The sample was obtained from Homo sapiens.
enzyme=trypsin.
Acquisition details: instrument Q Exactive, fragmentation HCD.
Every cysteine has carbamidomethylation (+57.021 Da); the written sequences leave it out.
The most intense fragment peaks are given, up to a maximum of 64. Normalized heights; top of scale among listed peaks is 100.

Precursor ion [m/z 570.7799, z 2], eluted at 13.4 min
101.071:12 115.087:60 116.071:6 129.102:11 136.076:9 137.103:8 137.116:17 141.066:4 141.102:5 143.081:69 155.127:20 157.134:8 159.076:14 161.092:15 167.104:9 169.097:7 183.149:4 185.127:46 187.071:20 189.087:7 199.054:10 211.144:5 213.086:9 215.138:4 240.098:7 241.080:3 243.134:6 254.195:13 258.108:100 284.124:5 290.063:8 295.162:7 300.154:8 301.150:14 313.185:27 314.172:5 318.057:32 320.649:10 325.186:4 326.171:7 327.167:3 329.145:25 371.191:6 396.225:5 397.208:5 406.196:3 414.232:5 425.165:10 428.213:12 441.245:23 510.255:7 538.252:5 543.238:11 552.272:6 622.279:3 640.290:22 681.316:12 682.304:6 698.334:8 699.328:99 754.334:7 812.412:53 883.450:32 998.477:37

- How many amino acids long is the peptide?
  Residues: 10.

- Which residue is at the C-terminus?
  Arginine (R)

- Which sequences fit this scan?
  #1 AADALEEQQR(+10.01) [99%]

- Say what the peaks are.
  258.108 b3
699.328 y5
143.081 b2
115.087 a2
812.412 y6
185.127 y1
998.477 y8
883.450 y7
313.185 y2
329.145 b4
441.245 y3
187.071 AD internal
301.150 a4
159.076 AD-CO internal
101.071 imm. Q
681.316 y5-H2O
300.154 DAL internal
240.098 b3-H2O
371.191 ADAL internal
682.304 b7-H2O
552.272 y4-H2O
243.134 LE internal
314.172 ALE internal
215.138 LE-CO internal

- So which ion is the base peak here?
  m/z 258.108 is due to b3, that is, the first 3 residues (AAD), charge 1+.

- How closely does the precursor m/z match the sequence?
  Since the calculated m/z is 570.7796, the error works out to +0.5 ppm.